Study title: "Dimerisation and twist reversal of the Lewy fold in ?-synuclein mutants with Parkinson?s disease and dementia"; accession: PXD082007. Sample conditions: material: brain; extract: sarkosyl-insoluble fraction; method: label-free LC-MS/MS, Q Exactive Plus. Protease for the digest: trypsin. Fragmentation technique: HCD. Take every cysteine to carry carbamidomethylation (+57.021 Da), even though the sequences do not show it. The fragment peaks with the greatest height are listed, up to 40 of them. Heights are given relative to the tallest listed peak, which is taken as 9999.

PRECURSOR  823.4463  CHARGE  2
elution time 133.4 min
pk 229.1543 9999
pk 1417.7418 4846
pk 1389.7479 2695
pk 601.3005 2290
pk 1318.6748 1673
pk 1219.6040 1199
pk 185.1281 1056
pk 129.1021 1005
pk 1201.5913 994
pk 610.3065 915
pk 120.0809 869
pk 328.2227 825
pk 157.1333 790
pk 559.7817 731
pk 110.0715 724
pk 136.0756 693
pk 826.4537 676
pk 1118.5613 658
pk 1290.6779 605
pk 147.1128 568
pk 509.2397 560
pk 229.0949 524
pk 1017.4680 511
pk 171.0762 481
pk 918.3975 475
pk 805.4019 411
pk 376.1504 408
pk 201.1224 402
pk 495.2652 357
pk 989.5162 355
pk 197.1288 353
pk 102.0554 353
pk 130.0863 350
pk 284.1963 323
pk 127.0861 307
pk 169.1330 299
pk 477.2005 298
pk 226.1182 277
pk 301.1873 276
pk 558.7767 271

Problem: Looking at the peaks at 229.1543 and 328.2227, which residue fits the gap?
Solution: Observed difference: 99.0684. Matching residue: valine (V). Residue mass: 99.0684.

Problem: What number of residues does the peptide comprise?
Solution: The peptide is 15 residues long.

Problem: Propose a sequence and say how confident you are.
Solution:
  AIVSNRGQYETVVPL [0.99]

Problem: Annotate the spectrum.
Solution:
ion	m/z
imm. E	102.0554
imm. Y	136.0756
a2+	157.1333
internal-VP-CO	169.1330
b2+	185.1281
internal-VP	197.1288
internal-TV	201.1224
y2+	229.1543
b3+	284.1963
y3+	328.2227
b9++	495.2652
b10++	559.7817
b11-H2O++	601.3005
b11++	610.3065
b8+	826.4537
b9+	989.5162
b10+	1118.5613
b11-H2O+	1201.5913
b11+	1219.6040
a12+	1290.6779
b12+	1318.6748
a13+	1389.7479
b13+	1417.7418